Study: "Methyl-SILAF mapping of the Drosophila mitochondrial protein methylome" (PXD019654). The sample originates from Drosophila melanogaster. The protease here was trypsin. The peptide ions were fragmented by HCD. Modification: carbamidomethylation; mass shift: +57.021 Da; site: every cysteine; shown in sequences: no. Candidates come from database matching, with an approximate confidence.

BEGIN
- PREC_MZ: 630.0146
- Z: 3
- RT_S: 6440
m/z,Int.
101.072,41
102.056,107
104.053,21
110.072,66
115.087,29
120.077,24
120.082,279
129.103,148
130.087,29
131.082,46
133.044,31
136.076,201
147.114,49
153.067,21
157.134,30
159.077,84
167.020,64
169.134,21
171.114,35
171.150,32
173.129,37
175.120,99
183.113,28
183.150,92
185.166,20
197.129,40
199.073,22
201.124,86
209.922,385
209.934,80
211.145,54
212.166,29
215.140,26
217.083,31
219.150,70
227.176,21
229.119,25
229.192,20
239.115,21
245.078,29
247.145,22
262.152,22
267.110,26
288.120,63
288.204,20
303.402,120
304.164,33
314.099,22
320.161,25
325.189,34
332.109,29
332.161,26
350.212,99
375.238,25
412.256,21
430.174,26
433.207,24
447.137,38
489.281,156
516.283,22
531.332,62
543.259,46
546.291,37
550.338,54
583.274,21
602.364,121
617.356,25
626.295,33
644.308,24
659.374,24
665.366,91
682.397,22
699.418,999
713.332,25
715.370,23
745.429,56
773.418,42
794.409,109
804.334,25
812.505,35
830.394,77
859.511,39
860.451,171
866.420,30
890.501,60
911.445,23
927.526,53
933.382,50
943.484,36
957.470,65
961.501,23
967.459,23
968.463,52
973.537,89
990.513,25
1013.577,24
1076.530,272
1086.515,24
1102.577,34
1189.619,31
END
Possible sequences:
1. FVKGVVDSEDIPLNLSR (confidence 0.99)
Calculated mass: 1887.0102 Da; Error: +6.2 ppm; Intensity explained: 42%; Cleavages seen: 11 of 16; From protein: Heat shock protein 75 kDa, mitochondrial (Trap1, A1Z6L9); Protein's organism: Drosophila melanogaster
Fragment assignments:
mz,ion
699.418,y6
120.082,imm(F)
1076.530,b10
489.281,y4
602.364,y5
102.056,imm(E)
175.120,y1
350.212,y6 2+
219.150,a2
531.332,b5
745.429,b7
927.526,y8
447.137,internal DSED
943.484,b9-H2O
812.505,y7
325.189,internal PLN
1189.619,b11
332.109,internal DSE
375.238,b3
961.501,b9
262.152,y2
682.397,y6-NH3
247.145,b2
314.099,internal DSE-H2O
Apparently also in the isolation window: HEYLTCEYEDYVLR, charge 3, m/z 630.62; its peaks: b2 267.110, y2 288.204, b3 430.174, b4 543.259, y4 550.338, b5 644.308, y5 665.366, y6 794.409, b6 804.334, b7 933.382, y7 957.470, y8 1086.515